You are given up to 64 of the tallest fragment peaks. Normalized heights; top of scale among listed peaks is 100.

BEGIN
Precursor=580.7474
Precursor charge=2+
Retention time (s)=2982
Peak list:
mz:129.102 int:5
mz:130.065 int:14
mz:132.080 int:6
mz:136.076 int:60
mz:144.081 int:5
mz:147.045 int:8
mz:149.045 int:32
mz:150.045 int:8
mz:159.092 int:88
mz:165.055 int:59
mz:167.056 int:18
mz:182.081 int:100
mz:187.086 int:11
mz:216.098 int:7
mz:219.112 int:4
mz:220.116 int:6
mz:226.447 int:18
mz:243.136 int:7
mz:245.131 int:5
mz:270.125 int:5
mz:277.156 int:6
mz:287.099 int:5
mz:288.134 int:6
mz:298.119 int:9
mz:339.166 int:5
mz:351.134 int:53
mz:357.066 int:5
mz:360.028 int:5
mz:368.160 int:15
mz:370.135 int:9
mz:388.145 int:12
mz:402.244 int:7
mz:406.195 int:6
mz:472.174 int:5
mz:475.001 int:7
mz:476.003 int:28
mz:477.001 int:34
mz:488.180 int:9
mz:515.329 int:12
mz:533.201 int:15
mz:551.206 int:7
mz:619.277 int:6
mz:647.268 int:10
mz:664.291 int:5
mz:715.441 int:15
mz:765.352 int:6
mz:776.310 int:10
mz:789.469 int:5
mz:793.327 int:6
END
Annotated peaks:
136.076 → imm. Y
159.092 → imm. W
182.081 → y1
216.098 → NT internal
277.156 → YL internal
287.099 → b3
368.160 → y2
370.135 → b4-18
388.145 → b4
406.195 → YLE internal
533.201 → b5-18
551.206 → b5
647.268 → b6-17
664.291 → b6
776.310 → b7-17
793.327 → b7
Sequence: DGNTYLEWY
Conf.: confident
Monoisotopic mass: 1159.4822 Da
Cleavages seen: 6 of 8
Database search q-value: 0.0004
Precursor neutral mass: 1159.480 Da
Order not fixed by the main ion series: D1-N3

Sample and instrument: Sample details: organism: Mycobacterium smegmatis; material: cell lysate immunoprecipitate; treatment: anti-FLAG pull-down; time: 12 h growth. Digest: trypsin. MS2 spectra: HCD, acquired on orbitrap.